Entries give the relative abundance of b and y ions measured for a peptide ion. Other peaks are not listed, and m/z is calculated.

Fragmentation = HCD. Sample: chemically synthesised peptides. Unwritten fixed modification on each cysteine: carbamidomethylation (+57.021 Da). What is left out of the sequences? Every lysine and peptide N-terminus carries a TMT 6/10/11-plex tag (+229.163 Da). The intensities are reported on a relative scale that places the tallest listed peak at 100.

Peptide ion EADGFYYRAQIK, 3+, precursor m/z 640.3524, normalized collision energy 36
359.213 21 b1
376.276 50 y1
422.782 3 y5++
430.250 8 b2
489.360 27 y2
504.314 3 y6++
545.277 62 b3
602.298 23 b4
616.301 13 b8++
617.418 18 y3
651.819 3 b9++
659.379 3 y8++
687.890 100 y9++
715.849 9 b10++
745.404 8 y10++
749.367 50 b5
772.391 5 b11++
780.922 27 y11++
912.430 41 b6
1075.493 8 b7
1170.683 2 y7

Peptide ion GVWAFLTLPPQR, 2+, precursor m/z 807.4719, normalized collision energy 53
175.119 39 y1
287.192 100 b1
303.178 4 y2
386.260 73 b2
400.230 10 y3
497.283 28 y4
572.339 55 b3
610.367 4 y5
643.377 67 b4
711.415 1 y6
790.445 26 b5
903.529 4 b6
1004.577 1 b7

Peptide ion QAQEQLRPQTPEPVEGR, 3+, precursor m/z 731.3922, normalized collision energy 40
175.119 33 y1
232.140 95 y2
358.229 36 b1
361.183 11 y3
429.266 28 b2
542.309 24 b7++
557.304 100 y5
654.865 11 b9++
686.367 35 b4
705.389 22 b10++
753.915 11 b11++
783.400 43 y7
814.426 28 b5
818.436 45 b12++
866.963 7 b13++
882.455 4 y15++
884.447 10 y8
916.497 7 b14++
917.974 16 y16++
927.510 12 b6
981.018 5 b15++
1009.529 8 b16++
1012.506 5 y9
1109.559 36 y10

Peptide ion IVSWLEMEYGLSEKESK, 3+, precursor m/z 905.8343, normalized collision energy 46
343.254 100 b1
376.276 13 y1
442.323 50 b2
463.308 19 y2
475.308 2 y4++
529.355 54 b3
592.350 10 y3
715.434 25 b4
828.518 15 b5
949.608 4 y4
957.561 23 b6
1088.601 4 b7
1165.683 2 y6
1217.644 3 b8

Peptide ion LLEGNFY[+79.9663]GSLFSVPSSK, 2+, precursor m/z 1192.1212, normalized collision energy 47
343.254 100 b1
376.276 21 y1
456.338 42 b2
463.308 17 y2
550.340 11 y3
585.381 32 b3
642.402 17 b4
647.393 58 y4
746.461 3 y5
756.445 31 b5
833.493 2 y6
903.514 11 b6
1146.543 2 b7
1290.597 2 b9

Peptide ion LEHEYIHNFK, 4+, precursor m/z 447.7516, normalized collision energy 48
305.182 56 b3++
343.254 47 b1
369.703 46 b4++
376.276 70 y1
387.727 2 y4++
451.234 7 b5++
472.297 100 b2
523.344 21 y2
609.356 38 b3
637.387 11 y3
738.398 22 b4
774.446 2 y4
901.462 5 b5

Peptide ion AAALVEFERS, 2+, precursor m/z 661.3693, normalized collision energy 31
262.151 49 y2
301.207 43 b1
372.244 32 b2
443.282 29 b3
538.262 61 y4
556.366 52 b4
608.848 99 b9++
655.434 58 b5
667.305 12 y5
766.373 12 y6
784.477 100 b6
879.457 18 y7
931.545 19 b7
950.494 22 y8
1021.531 35 y9
1060.588 29 b8